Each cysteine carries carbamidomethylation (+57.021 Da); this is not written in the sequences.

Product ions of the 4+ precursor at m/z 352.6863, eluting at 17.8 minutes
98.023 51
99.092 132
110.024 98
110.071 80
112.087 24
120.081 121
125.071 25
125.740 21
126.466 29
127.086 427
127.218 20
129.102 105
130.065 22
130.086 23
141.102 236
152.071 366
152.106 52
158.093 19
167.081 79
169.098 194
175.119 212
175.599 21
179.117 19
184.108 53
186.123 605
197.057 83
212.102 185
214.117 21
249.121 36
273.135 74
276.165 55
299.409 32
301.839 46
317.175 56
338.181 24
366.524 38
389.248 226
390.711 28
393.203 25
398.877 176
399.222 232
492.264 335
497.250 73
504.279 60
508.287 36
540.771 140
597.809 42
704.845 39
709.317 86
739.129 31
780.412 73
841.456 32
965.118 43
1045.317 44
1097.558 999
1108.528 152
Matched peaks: 175.119 y1 +R; 276.165 y2 +T; 389.248 y3 +L; 504.279 y4 +D; 399.222 y6^2+ +HR; 492.264 y7^2+ +W; 1097.558 y8 +N; 366.524 y8^3+; 597.809 y9^2+ +P; 398.877 y9^3+; 299.409 y9^4+; 214.117 b2 +NV; 158.093 y1-17; 780.412 y6-17; 390.711 y6-17^2+; 540.771 y8-17^2+; 186.123 a2; 184.108 internal PN-28; 212.102 internal PN; 497.250 internal VPNW; 110.071 immonium H; 112.087 immonium R-17
Candidate peptides:
- NVPNWHRDLTR | secure, 99%
Modifications: none; Formula: C61H94N22O17; Matched intensity: 57%

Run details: Taxon: Sordaria macrospora. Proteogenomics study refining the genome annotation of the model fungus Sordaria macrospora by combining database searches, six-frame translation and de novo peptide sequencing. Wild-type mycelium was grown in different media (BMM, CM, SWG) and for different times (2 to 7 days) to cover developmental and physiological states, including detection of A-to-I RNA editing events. Enzyme: trypsin.